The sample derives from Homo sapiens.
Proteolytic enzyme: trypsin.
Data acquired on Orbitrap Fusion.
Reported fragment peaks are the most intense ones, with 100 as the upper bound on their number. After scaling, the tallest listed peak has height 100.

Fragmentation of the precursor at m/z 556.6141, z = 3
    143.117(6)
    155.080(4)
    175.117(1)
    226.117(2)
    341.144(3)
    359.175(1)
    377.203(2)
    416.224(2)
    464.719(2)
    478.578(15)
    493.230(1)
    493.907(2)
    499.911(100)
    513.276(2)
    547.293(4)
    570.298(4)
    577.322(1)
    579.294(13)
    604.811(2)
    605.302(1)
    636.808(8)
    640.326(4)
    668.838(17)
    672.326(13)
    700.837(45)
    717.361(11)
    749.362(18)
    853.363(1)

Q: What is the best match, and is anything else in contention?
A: GLPGADGRAGVM[+15.9949]GPPGSR, 0.99

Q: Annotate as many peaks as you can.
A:
143.117 a2
175.117 y1
226.117 PGA internal
341.144 PGAD internal
416.224 y4
499.911 y16³⁺
513.276 y5
547.293 y12-CH4SO²⁺
570.298 y6
579.294 y12²⁺
604.811 y13-CH4SO²⁺
636.808 y13²⁺
640.326 y14-CH4SO²⁺
668.838 y15-CH4SO²⁺
672.326 y14²⁺
700.837 y15²⁺
717.361 y16-CH4SO²⁺
749.362 y16²⁺